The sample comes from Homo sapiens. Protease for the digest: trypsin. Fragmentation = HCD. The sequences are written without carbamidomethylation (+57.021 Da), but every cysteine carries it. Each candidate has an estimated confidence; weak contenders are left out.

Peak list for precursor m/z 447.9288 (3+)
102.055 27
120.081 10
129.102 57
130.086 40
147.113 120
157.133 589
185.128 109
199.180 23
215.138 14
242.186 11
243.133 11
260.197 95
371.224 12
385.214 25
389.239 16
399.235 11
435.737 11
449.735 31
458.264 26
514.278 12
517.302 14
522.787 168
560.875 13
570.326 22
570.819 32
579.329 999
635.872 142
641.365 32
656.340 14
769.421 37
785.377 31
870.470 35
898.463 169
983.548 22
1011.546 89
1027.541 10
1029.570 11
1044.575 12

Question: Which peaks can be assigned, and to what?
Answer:
y9++	579.33
a2+	157.13
y8++	522.79
y10++	635.87
y1+	147.11
b2+	185.13
y2+	260.20
y1-H2O+	129.10
y1-NH3+	130.09
y9-NH3++	570.82
immonium E	102.06
y7++	458.26
y9-H2O++	570.33
y3+	389.24
int IE-CO	215.14
y4+	517.30
y8-NH3++	514.28
y8+	1044.58
y2-H2O+	242.19
int IE	243.13
int IER	399.24
y8-NH3+	1027.54

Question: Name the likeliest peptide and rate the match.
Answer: AIIERLEQELK (confidence 99%)

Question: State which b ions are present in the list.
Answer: b2.